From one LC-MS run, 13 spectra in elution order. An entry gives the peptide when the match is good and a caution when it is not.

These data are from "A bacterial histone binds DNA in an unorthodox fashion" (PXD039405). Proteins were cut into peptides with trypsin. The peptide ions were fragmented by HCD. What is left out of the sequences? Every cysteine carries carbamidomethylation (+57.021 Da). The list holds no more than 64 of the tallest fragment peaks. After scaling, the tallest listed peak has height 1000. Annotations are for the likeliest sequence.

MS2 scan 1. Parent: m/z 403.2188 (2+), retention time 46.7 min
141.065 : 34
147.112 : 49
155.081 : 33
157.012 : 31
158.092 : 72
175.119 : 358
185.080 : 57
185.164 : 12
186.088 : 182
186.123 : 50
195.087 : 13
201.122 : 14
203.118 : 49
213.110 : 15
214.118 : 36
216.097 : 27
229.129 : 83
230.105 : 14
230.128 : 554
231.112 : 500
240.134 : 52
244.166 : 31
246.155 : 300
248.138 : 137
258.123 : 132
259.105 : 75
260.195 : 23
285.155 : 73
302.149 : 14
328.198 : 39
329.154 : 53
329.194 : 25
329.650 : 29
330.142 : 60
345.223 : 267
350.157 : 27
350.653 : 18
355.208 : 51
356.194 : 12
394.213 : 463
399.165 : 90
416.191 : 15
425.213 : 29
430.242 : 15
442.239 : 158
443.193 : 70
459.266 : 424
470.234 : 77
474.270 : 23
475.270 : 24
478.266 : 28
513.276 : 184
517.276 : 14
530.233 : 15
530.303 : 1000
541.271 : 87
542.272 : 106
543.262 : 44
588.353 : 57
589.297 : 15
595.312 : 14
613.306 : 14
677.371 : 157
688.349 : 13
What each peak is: 175.119 = y1 +R | 246.155 = y2 +A | 345.223 = y3 +V | 459.266 = y4 +N | 530.303 = y5 +A | 677.371 = y6 +F | 158.092 = y1-NH3 | 229.129 = y2-NH3 | 328.198 = y3-NH3 | 442.239 = y4-NH3 | 513.276 = y5-NH3 | 258.123 = b2-H2O | 259.105 = b2-NH3 | 330.142 = b3-NH3 | 542.272 = b5-H2O | 613.306 = b6-H2O | 248.138 = a2 | 394.213 = prec-H2O++ | 186.088 = int(AN) | 186.123 = int(NV-CO) | 214.118 = int(NV) | 285.155 = int(ANV) | 356.194 = int(ANVA)
Peptide candidates: {"QFANVAR": "99%"}
Formula: C35H56N12O10
Monoisotopic mass: 804.4242 Da
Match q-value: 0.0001
Stretches of unproven order: none

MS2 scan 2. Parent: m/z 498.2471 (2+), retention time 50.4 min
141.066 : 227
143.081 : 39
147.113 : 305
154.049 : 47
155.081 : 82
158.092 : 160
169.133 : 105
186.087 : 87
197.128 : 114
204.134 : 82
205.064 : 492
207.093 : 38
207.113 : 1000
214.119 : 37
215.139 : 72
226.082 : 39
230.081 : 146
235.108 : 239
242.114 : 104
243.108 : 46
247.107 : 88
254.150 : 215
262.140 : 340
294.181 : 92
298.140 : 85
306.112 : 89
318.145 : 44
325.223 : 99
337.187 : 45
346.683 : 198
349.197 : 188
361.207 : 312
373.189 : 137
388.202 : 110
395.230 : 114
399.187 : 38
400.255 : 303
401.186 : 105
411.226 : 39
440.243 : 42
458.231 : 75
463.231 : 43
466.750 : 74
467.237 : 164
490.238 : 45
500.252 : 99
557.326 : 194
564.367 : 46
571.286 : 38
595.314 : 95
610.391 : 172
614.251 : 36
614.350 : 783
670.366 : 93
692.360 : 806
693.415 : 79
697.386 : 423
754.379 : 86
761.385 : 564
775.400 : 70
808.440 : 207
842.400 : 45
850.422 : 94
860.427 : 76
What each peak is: 147.113 = y1 +K | 262.140 = y2 +D | 361.207 = y3 +V | 557.326 = y5 +PV | 614.350 = y6 +G | 761.385 = y7 +M(ox) | 235.108 = b2 +AY | 697.386 = y7-CH4SO | 318.145 = b3-CH4SO | 571.286 = b6-CH4SO | 207.113 = a2 | 254.150 = int(GPV) | 401.186 = int(M(ox)GPV) | 411.226 = int(PVVD)
Peptide candidates: {"AYM(ox)GPVVDK": "99%"}
Formula: C44H70N10O14S
Monoisotopic mass: 994.4794 Da
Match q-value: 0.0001
Stretches of unproven order: A1-Y2, P5-V6

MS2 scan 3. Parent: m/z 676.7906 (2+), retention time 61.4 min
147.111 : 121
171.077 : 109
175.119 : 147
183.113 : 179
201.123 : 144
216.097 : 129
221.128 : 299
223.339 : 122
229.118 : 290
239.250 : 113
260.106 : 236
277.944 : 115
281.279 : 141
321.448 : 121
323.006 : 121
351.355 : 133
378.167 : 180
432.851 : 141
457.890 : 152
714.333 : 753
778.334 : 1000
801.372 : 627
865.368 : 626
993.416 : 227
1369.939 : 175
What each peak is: 175.119 = y1 +R | 778.334 = y6 | 865.368 = y7 +S | 993.416 = y8 +Q | 229.118 = b2 +ID | 714.333 = y6-CH4SO | 801.372 = y7-CH4SO | 201.123 = a2
Peptide candidates: {"IDMQSPNM(ox)NMR": "60%", "IDMQSPNMNM(ox)R": "40%"}
The site of the modification is ambiguous.

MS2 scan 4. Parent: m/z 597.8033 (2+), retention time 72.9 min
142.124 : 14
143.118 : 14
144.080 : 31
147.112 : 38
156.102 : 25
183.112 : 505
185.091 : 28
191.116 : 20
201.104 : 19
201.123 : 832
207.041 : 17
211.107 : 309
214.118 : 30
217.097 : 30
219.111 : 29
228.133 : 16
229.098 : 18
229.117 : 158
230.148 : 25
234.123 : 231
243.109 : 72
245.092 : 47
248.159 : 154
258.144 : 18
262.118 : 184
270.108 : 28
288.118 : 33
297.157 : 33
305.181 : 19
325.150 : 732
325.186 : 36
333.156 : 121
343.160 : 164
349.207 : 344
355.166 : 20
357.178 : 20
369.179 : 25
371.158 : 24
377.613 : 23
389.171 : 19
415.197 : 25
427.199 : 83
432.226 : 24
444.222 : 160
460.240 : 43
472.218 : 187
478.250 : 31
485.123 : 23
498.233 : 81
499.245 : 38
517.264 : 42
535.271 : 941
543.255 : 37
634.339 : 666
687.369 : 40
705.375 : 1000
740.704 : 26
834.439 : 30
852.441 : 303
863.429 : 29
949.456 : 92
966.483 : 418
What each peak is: 147.112 = y1 +K | 248.159 = y2 +T | 349.207 = y3 +T | 478.250 = y4 +E | 535.271 = y5 +G | 634.339 = y6 +V | 705.375 = y7 +A | 852.441 = y8 +F | 966.483 = y9 +N | 229.117 = b2 +EV | 343.160 = b3 +N | 230.148 = y2-H2O | 460.240 = y4-H2O | 517.264 = y5-H2O | 687.369 = y7-H2O | 834.439 = y8-H2O | 949.456 = y9-NH3 | 211.107 = b2-H2O | 325.150 = b3-H2O | 472.218 = b4-H2O | 543.255 = b5-H2O | 201.123 = a2 | 191.116 = int(FA-CO) | 214.118 = int(VN) | 219.111 = int(FA) | 228.133 = int(AVG) | 234.123 = int(NF-CO) | 262.118 = int(NF) | 270.108 = int(GET-H2O) | 288.118 = int(GET) | 333.156 = int(NFA) | 357.178 = int(AVGE) | 432.226 = int(VNFA)
Peptide candidates: {"EVNFAVGETTK": "99%"}
Formula: C52H83N13O19
Monoisotopic mass: 1193.5928 Da
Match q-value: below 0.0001
Stretches of unproven order: E1-V2

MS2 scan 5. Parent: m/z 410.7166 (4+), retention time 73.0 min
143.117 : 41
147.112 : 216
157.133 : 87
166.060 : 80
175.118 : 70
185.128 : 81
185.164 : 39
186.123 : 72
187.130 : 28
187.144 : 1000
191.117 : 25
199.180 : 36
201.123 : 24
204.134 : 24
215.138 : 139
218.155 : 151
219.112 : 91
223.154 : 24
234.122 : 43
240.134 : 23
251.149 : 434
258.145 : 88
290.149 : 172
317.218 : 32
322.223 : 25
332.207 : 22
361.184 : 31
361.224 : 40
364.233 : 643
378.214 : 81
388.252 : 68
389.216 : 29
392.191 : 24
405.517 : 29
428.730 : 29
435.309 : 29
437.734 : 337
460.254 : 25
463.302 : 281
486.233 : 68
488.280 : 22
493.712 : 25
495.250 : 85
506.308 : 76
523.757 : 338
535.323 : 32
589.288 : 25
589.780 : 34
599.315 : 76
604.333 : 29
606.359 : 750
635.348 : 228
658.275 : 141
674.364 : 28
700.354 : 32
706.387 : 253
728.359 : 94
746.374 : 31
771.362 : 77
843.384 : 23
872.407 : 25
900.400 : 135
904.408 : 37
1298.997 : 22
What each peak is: 147.112 = y1 +K | 437.734 = y7++ | 495.250 = y8++ +D | 523.757 = y9++ +G | 251.149 = b2 +IH | 364.233 = b3 +L | 463.302 = b4 +V | 258.145 = y2-H2O | 428.730 = y7-H2O++ | 223.154 = a2 | 435.309 = a4 | 486.233 = int(AREE)
Peptide candidates: {"IHLVMGDAREELEK": "99%"}
Formula: C70H118N20O23S
Monoisotopic mass: 1638.8399 Da
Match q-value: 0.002
Stretches of unproven order: I1-H2, A8-E13
Likely co-fragmented peptide: TIAFAVAK [z=2] - 215.138 = b2 | 317.218 = y3 | 388.252 = y4 | 535.323 = y5 | 606.359 = y6

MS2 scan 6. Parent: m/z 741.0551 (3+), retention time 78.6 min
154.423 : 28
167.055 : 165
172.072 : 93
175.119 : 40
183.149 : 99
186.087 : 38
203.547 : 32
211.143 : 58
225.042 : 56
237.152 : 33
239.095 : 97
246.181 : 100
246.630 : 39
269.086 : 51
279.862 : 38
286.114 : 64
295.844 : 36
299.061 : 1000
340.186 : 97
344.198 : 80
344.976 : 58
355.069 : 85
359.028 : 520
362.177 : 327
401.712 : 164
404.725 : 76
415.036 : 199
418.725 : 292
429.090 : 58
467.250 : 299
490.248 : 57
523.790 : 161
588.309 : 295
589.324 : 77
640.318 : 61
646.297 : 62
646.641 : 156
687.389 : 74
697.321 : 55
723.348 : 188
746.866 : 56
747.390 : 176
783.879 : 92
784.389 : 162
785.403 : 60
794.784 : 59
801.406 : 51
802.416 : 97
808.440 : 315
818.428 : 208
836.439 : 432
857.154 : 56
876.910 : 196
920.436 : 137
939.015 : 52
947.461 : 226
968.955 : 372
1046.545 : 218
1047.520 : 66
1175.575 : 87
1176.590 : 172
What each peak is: 246.181 = y2 +VK | 490.248 = y4 +ED | 589.324 = y5 +V | 747.390 = y7 +GT | 818.428 = y8 +A | 947.461 = y9 +E | 1046.545 = y10 +V | 1175.575 = y11 +E | 723.348 = b6 | 362.177 = b6++ | 836.439 = b7 +L | 418.725 = b7++ | 467.250 = b8++ +P | 523.790 = b9++ +I | 588.309 = b10++ +E | 801.406 = y8-NH3 | 808.440 = a7 | 340.186 = int(PIE)
Peptide candidates: {"VREHSNLPIEVEAGTVEDVK": "99%"}
Formula: C95H157N27O34
Monoisotopic mass: 2220.1386 Da
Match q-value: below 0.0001
Stretches of unproven order: V1-N6, G14-T15, E17-D18, V19-K20

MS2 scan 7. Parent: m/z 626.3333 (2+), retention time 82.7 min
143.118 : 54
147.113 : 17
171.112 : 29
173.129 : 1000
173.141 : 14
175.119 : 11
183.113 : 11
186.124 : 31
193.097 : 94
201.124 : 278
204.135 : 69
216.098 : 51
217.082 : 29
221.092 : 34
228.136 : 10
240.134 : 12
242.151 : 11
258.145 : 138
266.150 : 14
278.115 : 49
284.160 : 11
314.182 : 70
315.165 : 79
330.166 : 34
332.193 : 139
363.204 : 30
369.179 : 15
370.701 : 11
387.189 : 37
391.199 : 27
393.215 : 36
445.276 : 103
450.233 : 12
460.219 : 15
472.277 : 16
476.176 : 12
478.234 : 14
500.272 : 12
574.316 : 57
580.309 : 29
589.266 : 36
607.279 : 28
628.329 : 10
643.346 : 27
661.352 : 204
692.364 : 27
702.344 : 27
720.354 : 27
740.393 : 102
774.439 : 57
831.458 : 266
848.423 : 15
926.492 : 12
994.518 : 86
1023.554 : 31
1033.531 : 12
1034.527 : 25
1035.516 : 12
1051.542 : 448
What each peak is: 147.113 = y1 +K | 204.135 = y2 +G | 332.193 = y3 +Q | 445.276 = y4 +I | 574.316 = y5 +E | 661.352 = y6 +S | 774.439 = y7 +L | 831.458 = y8 +G | 994.518 = y9 +Y | 1051.542 = y10 +G | 201.124 = b2 +TV | 258.145 = b3 +G | 478.234 = b5 +YG | 186.124 = y2-H2O | 314.182 = y3-H2O | 315.165 = y3-NH3 | 643.346 = y6-H2O | 1033.531 = y10-H2O | 183.113 = b2-H2O | 240.134 = b3-H2O | 460.219 = b5-H2O | 173.129 = a2 | 450.233 = a5 | 143.118 = int(GL-CO) | 171.112 = int(GL) | 193.097 = int(GY-CO) | 217.082 = int(SE) | 221.092 = int(GY) | 242.151 = int(IQ) | 278.115 = int(GYG) | 330.166 = int(LSE) | 387.189 = int(GLSE) | 391.199 = int(GYGL)
Peptide candidates: {"TVGYGLSEIQGK": "99%"}
Formula: C55H90N14O19
Monoisotopic mass: 1250.6507 Da
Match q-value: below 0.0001
Stretches of unproven order: T1-V2

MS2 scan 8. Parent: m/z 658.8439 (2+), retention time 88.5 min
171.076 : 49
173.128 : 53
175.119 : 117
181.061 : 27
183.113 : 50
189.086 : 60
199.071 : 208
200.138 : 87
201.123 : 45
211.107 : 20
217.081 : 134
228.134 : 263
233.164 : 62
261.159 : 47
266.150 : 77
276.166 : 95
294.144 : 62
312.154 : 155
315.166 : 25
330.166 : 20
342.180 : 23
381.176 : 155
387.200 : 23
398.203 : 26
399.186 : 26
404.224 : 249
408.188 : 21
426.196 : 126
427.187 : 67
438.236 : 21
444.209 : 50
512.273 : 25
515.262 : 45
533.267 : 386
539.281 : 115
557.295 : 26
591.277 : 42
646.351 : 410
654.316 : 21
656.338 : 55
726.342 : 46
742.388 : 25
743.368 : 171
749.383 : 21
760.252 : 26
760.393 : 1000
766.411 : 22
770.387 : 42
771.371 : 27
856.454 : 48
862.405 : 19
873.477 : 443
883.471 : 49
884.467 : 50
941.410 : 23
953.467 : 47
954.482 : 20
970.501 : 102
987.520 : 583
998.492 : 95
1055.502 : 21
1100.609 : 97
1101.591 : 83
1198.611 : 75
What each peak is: 175.119 = y1 +R | 276.166 = y2 +T | 404.224 = y3 +Q | 533.267 = y4 +E | 646.351 = y5 +L | 760.393 = y6 +N | 873.477 = y7 +L | 987.520 = y8 +N | 1100.609 = y9 +L | 217.081 = b2 +ES | 330.166 = b3 +L | 444.209 = b4 +N | 557.295 = b5 +L | 387.200 = y3-NH3 | 515.262 = y4-H2O | 315.166 = y5-NH3++ | 742.388 = y6-H2O | 743.368 = y6-NH3 | 856.454 = y7-NH3 | 970.501 = y8-NH3 | 199.071 = b2-H2O | 312.154 = b3-H2O | 426.196 = b4-H2O | 427.187 = b4-NH3 | 539.281 = b5-H2O | 766.411 = b7-H2O | 189.086 = a2 | 173.128 = int(SL-CO) | 183.113 = int(SL-H2O) | 200.138 = int(LN-CO) | 201.123 = int(SL) | 228.134 = int(LN)
Peptide candidates: {"ESLNLNLEQTR": "99%"}
Formula: C54H93N17O21
Monoisotopic mass: 1315.6732 Da
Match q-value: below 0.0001
Stretches of unproven order: E1-S2

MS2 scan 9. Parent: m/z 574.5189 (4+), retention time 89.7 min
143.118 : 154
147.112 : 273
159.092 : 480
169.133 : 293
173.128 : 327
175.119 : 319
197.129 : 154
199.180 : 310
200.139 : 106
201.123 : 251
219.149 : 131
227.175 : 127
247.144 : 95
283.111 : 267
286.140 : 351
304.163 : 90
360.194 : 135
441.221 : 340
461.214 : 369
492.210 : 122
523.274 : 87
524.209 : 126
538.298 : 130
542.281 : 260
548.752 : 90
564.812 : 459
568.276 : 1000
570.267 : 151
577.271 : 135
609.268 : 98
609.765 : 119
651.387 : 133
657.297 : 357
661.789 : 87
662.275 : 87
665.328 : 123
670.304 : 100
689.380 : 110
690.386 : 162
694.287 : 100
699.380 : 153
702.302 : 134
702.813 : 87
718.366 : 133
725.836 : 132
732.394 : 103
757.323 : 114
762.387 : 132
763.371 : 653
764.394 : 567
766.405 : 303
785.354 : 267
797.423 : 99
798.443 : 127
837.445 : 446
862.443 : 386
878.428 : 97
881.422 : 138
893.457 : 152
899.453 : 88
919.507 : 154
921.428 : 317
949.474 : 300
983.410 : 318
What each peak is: 175.119 = y1 +R | 304.163 = y2 +E | 441.221 = y3 +H | 570.267 = y4 +E | 657.297 = y5 +S | 785.354 = y6 +Q | 524.209 = y8++ +DM(ox) | 609.268 = y10++ +GI | 702.302 = y11++ +W | 568.276 = b4 | 665.328 = b5 +P | 764.394 = b6 +V | 492.210 = y8-CH4SO++ | 670.304 = y11-CH4SO++ | 757.323 = y12-H2O++ | 286.140 = int(GID) | 360.194 = int(YPV) | 159.092 = imm. W | 609.765 = y10++ M+1
Peptide candidates: {"KFEYPVQWGIDM(ox)QSEHER": "99%"}
Formula: C102H147N27O32S
Monoisotopic mass: 2294.0426 Da
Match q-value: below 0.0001
Stretches of unproven order: K1-Y4, G9-I10, D11-M12

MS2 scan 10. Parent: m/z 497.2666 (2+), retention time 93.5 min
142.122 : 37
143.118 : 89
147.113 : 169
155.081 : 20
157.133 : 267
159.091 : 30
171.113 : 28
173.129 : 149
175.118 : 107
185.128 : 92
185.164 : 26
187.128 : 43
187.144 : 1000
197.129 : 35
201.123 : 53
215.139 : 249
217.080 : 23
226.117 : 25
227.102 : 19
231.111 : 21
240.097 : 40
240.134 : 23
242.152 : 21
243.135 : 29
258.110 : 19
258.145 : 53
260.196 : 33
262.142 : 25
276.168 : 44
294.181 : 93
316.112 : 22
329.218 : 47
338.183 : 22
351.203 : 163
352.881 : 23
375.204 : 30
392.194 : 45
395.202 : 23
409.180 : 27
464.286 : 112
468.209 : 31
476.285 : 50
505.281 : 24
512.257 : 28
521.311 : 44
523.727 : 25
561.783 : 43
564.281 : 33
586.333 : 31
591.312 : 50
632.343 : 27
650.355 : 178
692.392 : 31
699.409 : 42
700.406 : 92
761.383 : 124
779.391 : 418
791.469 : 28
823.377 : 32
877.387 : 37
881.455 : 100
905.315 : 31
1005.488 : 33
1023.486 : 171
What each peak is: 147.113 = y1 +K | 294.181 = y2 +F | 351.203 = y3 +G | 464.286 = y4 +L | 650.355 = y6 +GE | 779.391 = y7 +E | 215.139 = b2 +TL | 276.168 = y2-H2O | 632.343 = y6-H2O | 761.383 = y7-H2O | 197.129 = b2-H2O | 187.144 = a2 | 143.118 = int(LG-CO) | 171.113 = int(LG) | 243.135 = int(LE) | 316.112 = int(EGE)
Peptide candidates: {"TLEGELGFK": "99%"}
Formula: C45H72N10O15
Monoisotopic mass: 992.5179 Da
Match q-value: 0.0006
Stretches of unproven order: T1-L2, G4-E5

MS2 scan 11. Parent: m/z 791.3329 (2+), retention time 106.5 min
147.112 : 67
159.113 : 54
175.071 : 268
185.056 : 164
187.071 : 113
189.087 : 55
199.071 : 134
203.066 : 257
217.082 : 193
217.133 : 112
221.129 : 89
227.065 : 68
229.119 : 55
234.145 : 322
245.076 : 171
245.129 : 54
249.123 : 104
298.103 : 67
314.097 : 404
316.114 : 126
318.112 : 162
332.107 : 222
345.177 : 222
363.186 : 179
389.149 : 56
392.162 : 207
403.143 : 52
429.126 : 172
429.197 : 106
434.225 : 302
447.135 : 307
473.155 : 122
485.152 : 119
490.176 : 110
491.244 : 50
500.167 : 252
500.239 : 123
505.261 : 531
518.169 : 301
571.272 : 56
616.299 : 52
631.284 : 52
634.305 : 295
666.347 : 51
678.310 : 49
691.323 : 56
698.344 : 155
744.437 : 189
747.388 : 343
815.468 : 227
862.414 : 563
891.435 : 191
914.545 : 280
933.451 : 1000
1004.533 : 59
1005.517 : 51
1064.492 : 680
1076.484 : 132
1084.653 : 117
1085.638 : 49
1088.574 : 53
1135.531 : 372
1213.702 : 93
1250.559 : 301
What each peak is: 147.112 = y1 +K | 234.145 = y2 +S | 363.186 = y3 +E | 434.225 = y4 +A | 505.261 = y5 +A | 634.305 = y6 +E | 747.388 = y7 +L | 862.414 = y8 +D | 933.451 = y9 +A | 1064.492 = y10 +M | 1135.531 = y11 +A | 1250.559 = y12 +D | 203.066 = b2 +DS | 332.107 = b3 +E | 447.135 = b4 +D | 518.169 = b5 +A | 345.177 = y3-H2O | 616.299 = y6-H2O | 185.056 = b2-H2O | 314.097 = b3-H2O | 429.126 = b4-H2O | 500.167 = b5-H2O | 175.071 = a2 | 490.176 = a5 | 187.071 = int(DA) | 189.087 = int(SE-CO) | 199.071 = int(SE-H2O) | 217.082 = int(SE) | 227.065 = int(ED-H2O) | 229.119 = int(DL) | 245.076 = int(ED) | 298.103 = int(EDA-H2O) | 316.114 = int(EDA) | 318.112 = int(DAM) | 389.149 = int(DAMA) | 403.143 = int(SEDA) | 429.197 = int(ADLE)
Peptide candidates: {"DSEDAMADLEAAESK": "99%"}
Formula: C62H100N16O30S
Monoisotopic mass: 1580.6512 Da
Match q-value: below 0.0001
Stretches of unproven order: D1-S2

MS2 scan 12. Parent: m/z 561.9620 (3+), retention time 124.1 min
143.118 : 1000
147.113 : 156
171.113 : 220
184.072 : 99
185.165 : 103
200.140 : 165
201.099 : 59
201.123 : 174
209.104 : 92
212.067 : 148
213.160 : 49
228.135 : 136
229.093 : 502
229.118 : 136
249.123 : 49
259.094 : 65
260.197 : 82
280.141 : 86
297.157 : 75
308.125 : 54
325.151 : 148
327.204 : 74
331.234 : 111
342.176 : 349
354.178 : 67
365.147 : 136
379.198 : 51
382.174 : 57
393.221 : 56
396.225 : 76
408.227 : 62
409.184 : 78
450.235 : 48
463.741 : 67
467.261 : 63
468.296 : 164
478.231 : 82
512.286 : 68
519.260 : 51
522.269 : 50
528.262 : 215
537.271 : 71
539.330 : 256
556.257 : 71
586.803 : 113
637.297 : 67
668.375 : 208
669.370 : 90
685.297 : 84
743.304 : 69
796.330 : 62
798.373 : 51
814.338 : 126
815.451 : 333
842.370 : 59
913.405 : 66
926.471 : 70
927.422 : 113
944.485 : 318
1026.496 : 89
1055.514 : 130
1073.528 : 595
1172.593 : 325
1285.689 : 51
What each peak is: 147.113 = y1 +K | 260.197 = y2 +I | 331.234 = y3 +A | 468.296 = y4 +H | 539.330 = y5 +A | 668.375 = y6 +E | 815.451 = y7 +F | 408.227 = y7++ | 944.485 = y8 +E | 1073.528 = y9 +E | 537.271 = y9++ | 1172.593 = y10 +V | 586.803 = y10++ | 1285.689 = y11 +L | 171.113 = b2 +GL | 512.286 = b5 +NNL | 926.471 = y8-H2O | 463.741 = y8-H2O++ | 1055.514 = y9-H2O | 528.262 = y9-H2O++ | 382.174 = b4-NH3 | 143.118 = a2 | 185.165 = int(LV-CO) | 200.140 = int(LN-CO) | 201.099 = int(NN-CO) | 201.123 = int(VE-CO) | 209.104 = int(AH) | 213.160 = int(LV) | 228.135 = int(LN) | 229.093 = int(NN) | 229.118 = int(VE) | 259.094 = int(EE) | 280.141 = int(AHA) | 327.204 = int(NLV) | 342.176 = int(LNN) | 409.184 = int(EAHA)
Peptide candidates: {"GLNNLVEEFEAHAIK": "99%"}
Formula: C75H118N20O24
Monoisotopic mass: 1682.8628 Da
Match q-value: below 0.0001
Stretches of unproven order: G1-L2

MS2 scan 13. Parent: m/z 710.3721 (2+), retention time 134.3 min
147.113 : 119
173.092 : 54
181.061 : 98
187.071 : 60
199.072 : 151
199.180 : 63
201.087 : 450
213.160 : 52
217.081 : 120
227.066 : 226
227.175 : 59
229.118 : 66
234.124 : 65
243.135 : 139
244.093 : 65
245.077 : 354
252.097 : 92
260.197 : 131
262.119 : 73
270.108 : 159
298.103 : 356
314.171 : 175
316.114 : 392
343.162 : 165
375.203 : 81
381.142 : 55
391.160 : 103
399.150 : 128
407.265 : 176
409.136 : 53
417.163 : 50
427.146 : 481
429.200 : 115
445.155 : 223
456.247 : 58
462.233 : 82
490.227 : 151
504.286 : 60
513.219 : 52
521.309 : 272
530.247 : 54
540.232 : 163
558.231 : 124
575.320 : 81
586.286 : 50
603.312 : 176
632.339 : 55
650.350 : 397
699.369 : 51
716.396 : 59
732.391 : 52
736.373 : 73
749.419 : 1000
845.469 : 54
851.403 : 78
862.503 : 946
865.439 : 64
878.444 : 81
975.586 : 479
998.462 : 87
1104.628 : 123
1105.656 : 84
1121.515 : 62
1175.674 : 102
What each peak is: 147.113 = y1 +K | 260.197 = y2 +L | 407.265 = y3 +F | 521.309 = y4 +N | 650.350 = y5 +E | 749.419 = y6 +V | 862.503 = y7 +I | 975.586 = y8 +L | 1104.628 = y9 +E | 1175.674 = y10 +A | 245.077 = b2 +ED | 316.114 = b3 +A | 445.155 = b4 +E | 504.286 = y4-NH3 | 632.339 = y5-H2O | 732.391 = y6-NH3 | 845.469 = y7-NH3 | 227.066 = b2-H2O | 298.103 = b3-H2O | 427.146 = b4-H2O | 540.232 = b5-H2O | 217.081 = a2 | 417.163 = a4 | 173.092 = int(AE-CO) | 187.071 = int(DA) | 199.180 = int(LI-CO) | 201.087 = int(AE) | 213.160 = int(IV) | 227.175 = int(LI) | 229.118 = int(VE) | 234.124 = int(NF-CO) | 243.135 = int(EL) | 244.093 = int(EN) | 262.119 = int(NF) | 314.171 = int(AEL) | 343.162 = int(VEN) | 375.203 = int(NFL) | 391.160 = int(ENF) | 429.200 = int(DAEL) | 456.247 = int(IVEN) | 490.227 = int(VENF)
Peptide candidates: {"EDAELIVENFLK": "99%"}
Formula: C64H102N14O22
Monoisotopic mass: 1418.7293 Da
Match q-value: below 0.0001
Stretches of unproven order: E1-D2